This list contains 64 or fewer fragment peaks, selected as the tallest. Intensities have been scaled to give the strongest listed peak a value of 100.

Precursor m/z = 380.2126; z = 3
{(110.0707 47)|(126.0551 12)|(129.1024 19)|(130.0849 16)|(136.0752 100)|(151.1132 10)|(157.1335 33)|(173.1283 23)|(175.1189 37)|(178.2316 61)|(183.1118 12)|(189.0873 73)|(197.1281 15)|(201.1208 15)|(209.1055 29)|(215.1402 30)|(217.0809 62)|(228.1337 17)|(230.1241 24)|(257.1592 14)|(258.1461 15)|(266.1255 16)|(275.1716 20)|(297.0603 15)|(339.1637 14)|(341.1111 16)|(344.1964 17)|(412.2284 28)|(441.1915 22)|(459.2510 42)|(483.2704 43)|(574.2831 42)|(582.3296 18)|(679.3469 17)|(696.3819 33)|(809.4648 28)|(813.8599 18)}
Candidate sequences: {"ISELNVAHQK": "99%"}
Calculated mass: 1137.6142 Da
Mass error: +1.5 ppm
Intensity explained: 33%
From protein: Uncharacterized protein (I4F81_006933, A0ACC3C2N0)
Position in protein: 38-47
Neutral mass: 1137.616 Da
Peak labels: y2 (275.1716), y3 (412.2284), y4 (483.2704), y5 (582.3296), y6 (696.3819), y7 (809.4648), b2 (201.1208), y1-H2O (129.1024), y1-NH3 (130.0849), y2-H2O (257.1592), y2-NH3 (258.1461), y6-NH3 (679.3469), b2-H2O (183.1118), a2 (173.1283), immonium H (110.0707)

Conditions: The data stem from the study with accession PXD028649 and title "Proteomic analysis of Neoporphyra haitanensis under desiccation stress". Organism: Pyropia haitanensis. Conditions of this sample: material: thalli; treatment: desiccation to 5% relative water content. Enzyme: trypsin. The spectra come from Orbitrap Fusion Lumos, and fragmentation was by HCD.